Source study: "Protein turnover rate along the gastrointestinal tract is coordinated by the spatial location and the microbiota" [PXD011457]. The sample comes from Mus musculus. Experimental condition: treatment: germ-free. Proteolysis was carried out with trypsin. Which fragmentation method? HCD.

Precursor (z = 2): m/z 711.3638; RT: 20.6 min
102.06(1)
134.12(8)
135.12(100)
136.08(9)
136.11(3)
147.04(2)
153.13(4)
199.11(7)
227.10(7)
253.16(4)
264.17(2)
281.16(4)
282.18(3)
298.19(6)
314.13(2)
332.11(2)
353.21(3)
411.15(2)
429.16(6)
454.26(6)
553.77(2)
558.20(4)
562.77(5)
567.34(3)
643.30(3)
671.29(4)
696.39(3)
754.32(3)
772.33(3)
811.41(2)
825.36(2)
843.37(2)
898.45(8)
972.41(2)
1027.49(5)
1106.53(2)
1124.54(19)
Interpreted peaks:
y1 +K[+6.0201]	153.13
y2 +E	282.18
y3 +A	353.21
y4 +T	454.26
y5 +L	567.34
y6 +E	696.39
y7 +D	811.41
y8 +S	898.45
y9 +E	1027.49
y10 +P	1124.54
y10++	562.77
b2 +YK[+6.0201]	298.19
y1-H2O	135.12
y1-NH3	136.11
y2-H2O	264.17
y10-H2O	1106.53
y10-H2O++	553.77
b2-NH3	281.16
internal PES	314.13
internal ESD	332.11
internal PESD	429.16
internal PESDE	558.20
internal PESDEL	671.29
imm(E)	102.06
imm(Y)	136.08
Likeliest peptide: YK[+6.0201]PESDELTAEK[+6.0201] (0.99)
PTMs: a heavy SILAC label on K2 and a heavy SILAC label on K12 | Precursor mass error: +0.4 ppm | Source protein: Protein disulfide-isomerase (P4hb, P09103) | Position in protein: 329-340 | Species: Mus musculus | Neutral mass: 1420.713 Da | Order taken from the database: Y1-K2